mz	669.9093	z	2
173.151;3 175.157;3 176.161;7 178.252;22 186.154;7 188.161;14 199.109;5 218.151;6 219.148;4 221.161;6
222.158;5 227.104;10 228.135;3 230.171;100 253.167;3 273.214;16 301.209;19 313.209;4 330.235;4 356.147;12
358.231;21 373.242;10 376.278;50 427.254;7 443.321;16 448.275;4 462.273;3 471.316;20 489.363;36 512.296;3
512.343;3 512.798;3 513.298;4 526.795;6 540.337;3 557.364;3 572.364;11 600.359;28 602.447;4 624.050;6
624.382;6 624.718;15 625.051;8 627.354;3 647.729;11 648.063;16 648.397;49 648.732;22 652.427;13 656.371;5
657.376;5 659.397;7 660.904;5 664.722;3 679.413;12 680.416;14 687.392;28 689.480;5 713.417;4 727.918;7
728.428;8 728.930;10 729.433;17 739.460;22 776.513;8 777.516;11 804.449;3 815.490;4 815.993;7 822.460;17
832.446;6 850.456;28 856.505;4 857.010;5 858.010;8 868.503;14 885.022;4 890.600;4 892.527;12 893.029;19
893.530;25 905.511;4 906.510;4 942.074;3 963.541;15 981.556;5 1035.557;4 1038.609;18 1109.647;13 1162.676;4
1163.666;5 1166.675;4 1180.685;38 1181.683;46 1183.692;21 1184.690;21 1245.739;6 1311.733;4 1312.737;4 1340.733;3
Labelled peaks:
230.171,tag ion
273.214,a1
301.209,b1
330.235,a2
358.231,b2
376.278,y1
443.321,a3
471.316,b3
489.363,y2
572.364,a4
600.359,b4
652.427,y3
659.397,a5
660.904,parent-H2O(2+)
687.392,b5
739.460,y4
822.460,a6
832.446,b6-H2O
850.456,b6
868.503,y5
963.541,b7
1038.609,y7
Call: (+229.16)-AGLESYLK(+229.16)
Reliability: 99%
Elemental formula: C56[13C]8H105N11[15N]2O17 | Theoretical neutral mass: 1337.7960 Da | Backbone bonds with an ion: 7 of 7 | Observed mass: 1337.804 Da | Order not shown by the fragments: none

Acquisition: The sample was taken from Desulfitobacterium hafniense DCB-2. Sample details: strain: DCB-2; material: cells; extract: OFF-Gel peptide fraction; fraction: 07. Digestion of the proteins employed trypsin. Acquisition: HCD on Orbitrap Fusion Lumos.